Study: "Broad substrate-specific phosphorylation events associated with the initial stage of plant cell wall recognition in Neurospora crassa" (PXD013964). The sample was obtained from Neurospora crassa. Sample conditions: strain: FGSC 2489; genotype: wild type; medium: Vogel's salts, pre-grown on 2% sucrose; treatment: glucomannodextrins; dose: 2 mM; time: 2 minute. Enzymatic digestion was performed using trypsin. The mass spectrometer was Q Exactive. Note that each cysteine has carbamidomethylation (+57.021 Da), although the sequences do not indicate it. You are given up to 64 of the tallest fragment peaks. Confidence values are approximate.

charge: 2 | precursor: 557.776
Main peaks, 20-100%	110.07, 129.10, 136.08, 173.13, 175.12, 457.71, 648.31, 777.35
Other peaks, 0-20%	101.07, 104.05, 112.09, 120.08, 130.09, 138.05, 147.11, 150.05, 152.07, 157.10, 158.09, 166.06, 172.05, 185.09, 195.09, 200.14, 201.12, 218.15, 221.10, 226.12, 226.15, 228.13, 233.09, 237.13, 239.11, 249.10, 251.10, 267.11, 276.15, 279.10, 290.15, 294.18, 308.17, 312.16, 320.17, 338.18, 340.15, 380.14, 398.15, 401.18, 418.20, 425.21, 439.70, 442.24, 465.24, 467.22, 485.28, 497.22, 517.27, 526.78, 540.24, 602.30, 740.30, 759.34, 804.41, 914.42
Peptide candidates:
* TVHEMVQDR (probable, 90%)
Theoretical neutral mass: 1113.5237 Da
Share of listed intensity explained: 67%
Cleavages seen: 7 of 8
From protein: DNA-directed RNA polymerases I, II, and III subunit RPABC1 (NCU05305, Q7S8Z5)
Location: 23-31
Precursor neutral mass: 1113.537 Da
Residues whose order the peaks leave open: T1-V2
Labelled peaks: 110.07 imm H, 777.35 y6, 648.31 y5, 457.71 y7^2, 175.12 y1, 173.13 a2, 914.42 y7, 267.11 int HE, 239.11 int HE-CO, 338.18 b3, 517.27 y4, 249.10 int HE-H2O, 101.07 imm Q, 759.34 y6-H2O, 418.20 y3, 467.22 b4, 320.17 b3-H2O, 237.13 int VH, 158.09 y1-NH3, 497.22 int VHEM, 380.14 int HEM-H2O, 401.18 y3-NH3, 112.09 imm R-NH3, 398.15 int HEM, 290.15 y2, 201.12 b2, 104.05 imm M, 200.14 int VQ-CO, 228.13 int VQ